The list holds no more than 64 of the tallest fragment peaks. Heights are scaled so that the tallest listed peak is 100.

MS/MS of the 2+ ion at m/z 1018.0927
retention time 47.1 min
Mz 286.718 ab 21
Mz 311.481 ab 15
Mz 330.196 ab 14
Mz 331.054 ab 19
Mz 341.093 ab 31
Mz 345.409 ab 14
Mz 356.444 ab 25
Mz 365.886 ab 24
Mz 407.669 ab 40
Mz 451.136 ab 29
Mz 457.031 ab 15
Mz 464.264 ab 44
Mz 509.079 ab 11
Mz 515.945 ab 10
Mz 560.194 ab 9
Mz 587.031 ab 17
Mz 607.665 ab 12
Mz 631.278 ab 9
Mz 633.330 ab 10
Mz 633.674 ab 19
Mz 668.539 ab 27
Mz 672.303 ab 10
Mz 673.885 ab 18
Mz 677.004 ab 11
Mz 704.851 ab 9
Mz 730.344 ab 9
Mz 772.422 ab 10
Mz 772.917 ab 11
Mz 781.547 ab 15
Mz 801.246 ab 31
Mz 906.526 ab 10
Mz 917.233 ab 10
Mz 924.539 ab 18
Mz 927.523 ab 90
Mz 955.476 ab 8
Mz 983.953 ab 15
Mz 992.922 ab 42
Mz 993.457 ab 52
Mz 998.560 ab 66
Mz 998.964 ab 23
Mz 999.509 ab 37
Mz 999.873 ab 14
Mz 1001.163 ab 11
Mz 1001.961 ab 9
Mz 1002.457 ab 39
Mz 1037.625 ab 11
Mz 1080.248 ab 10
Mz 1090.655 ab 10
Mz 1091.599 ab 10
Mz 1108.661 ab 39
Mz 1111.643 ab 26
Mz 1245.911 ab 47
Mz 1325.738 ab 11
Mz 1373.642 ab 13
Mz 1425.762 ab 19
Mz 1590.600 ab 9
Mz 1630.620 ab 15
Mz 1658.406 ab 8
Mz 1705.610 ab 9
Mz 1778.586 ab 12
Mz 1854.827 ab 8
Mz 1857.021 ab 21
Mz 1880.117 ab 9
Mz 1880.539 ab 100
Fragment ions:
927.523 → y9
998.560 → y10
1108.661 → b11
1111.643 → y11
924.539 → b9
1037.625 → b10
1325.738 → y13
1090.655 → b11-H2O
906.526 → b9-H2O
Best hit: PLVVTSLDVIAPSDAGIVIR
Estimated confidence: low, 60%
Observed mass: 2034.171 Da

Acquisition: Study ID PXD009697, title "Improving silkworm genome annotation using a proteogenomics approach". Organism(s): Bombyx mori. Proteolytic enzyme: trypsin. Tandem mass spectra were obtained on LTQ Orbitrap.